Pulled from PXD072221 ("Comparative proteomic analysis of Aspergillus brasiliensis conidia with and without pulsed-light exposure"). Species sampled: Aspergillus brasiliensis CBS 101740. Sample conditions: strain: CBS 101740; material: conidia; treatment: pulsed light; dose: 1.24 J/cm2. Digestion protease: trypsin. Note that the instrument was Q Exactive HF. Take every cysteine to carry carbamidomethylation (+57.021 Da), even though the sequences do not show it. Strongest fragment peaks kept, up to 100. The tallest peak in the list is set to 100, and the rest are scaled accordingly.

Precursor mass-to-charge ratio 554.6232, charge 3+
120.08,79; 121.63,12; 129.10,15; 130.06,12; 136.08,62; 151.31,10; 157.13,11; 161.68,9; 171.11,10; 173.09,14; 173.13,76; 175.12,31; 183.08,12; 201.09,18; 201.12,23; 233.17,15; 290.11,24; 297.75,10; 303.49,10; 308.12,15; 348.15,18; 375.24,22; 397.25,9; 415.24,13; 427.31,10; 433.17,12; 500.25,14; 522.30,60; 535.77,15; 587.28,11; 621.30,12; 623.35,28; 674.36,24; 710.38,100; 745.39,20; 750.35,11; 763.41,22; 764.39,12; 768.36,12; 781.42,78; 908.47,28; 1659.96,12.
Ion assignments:
y6	710.38
immonium F	120.08
y7	781.42
internal SL-CO	173.13
immonium Y	136.08
y4	522.30
y1	175.12
y5	623.35
internal GSY-H2O	290.11
internal SL	201.12
y7-H2O	763.41
y3	375.24
b2	201.09
b3	348.15
internal GSY	308.12
a2	173.09
b5-H2O	500.25
y7-NH3	764.39
b2-H2O	183.08
b7	768.36
b7-H2O	750.35
b6-H2O	587.28
internal LG	171.11
Potential peptides:
1. EAFLGSYLASTFSLR (0.99)
Modified residues: none; Calculated monoisotopic mass: 1660.8461 Da; Error: +1.0 ppm; Explained intensity: 74%; Species: Aspergillus brasiliensis; Precursor neutral mass: 1660.848 Da